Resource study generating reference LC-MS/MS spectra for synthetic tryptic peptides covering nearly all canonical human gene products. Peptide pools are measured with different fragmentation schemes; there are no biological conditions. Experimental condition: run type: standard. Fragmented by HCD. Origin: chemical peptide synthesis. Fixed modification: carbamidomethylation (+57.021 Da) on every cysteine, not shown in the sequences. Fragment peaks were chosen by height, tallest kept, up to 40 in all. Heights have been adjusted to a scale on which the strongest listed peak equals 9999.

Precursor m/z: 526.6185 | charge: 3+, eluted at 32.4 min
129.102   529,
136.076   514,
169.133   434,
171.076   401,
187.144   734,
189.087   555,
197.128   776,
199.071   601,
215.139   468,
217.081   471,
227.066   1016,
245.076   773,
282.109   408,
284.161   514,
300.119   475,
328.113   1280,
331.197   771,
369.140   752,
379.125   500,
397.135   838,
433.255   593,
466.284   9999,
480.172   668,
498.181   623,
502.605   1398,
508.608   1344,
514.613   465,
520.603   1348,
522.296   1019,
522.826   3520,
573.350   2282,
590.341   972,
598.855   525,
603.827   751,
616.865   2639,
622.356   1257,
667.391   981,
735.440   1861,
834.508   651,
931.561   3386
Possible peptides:
- EDTSTLPVIYKPSK - 99%
Chemical formula: C71H116N16O24 | Calculated monoisotopic mass: 1576.8348 Da | Matched intensity: 72% | Bond coverage: 9 of 13
Peaks accounted for:
m/z 466.284: y8²⁺
m/z 522.826: y9²⁺
m/z 931.561: y8
m/z 616.865: y11²⁺
m/z 573.350: y10²⁺
m/z 735.440: y6
m/z 328.113: b3-H2O
m/z 622.356: y5
m/z 227.066: b2-H2O
m/z 667.391: y12²⁺
m/z 197.128: internal PV
m/z 245.076: b2
m/z 331.197: y3
m/z 187.144: internal TL-CO
m/z 834.508: y7
m/z 189.087: internal TS
m/z 129.102: y1-H2O
m/z 136.076: Y immonium
m/z 217.081: a2
m/z 215.139: internal TL
m/z 169.133: internal PV-CO
m/z 171.076: internal TS-H2O